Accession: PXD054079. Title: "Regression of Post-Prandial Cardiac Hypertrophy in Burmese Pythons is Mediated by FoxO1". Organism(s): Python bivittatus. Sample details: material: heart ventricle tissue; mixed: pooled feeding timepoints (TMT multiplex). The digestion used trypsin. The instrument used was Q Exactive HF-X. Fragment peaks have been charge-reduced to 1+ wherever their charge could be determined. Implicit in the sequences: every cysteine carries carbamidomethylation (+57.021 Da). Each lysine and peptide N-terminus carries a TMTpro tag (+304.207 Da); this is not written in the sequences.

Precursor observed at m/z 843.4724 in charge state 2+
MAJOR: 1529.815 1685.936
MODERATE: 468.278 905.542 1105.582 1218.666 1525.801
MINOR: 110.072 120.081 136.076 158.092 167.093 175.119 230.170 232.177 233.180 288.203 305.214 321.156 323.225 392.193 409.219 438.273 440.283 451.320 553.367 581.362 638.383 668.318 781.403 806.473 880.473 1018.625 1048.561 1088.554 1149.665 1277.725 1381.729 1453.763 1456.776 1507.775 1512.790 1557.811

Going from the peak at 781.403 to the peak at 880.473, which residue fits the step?
A residue mass of 99.068, that of valine (V), matches the observed gap of 99.070.

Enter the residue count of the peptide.
12 residues in total.

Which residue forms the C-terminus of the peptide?
R (arginine).

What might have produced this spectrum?
#1 YLGPAVLMQAYR: near certain

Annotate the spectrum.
{"precursor": 1685.936, "b1": 468.278, "y10": 1105.582, "y11": 1218.666, "b6": 905.542, "b2": 581.362, "y1": 175.119, "y9": 1048.561, "b5": 806.473, "a1": 440.283, "intact tag": 305.214, "b7": 1018.625, "b3": 638.383, "immonium Y": 136.076, "y6": 781.403, "y2-NH3": 321.156, "b8": 1149.665, "y1-NH3": 158.092, "y5": 668.318, "y7": 880.473, "a2": 553.367, "y10-NH3": 1088.554, "y3": 409.219, "y3-NH3": 392.193, "b9": 1277.725}

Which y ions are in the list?
y1, y3, y5, y6, y7, y9, y10 and y11.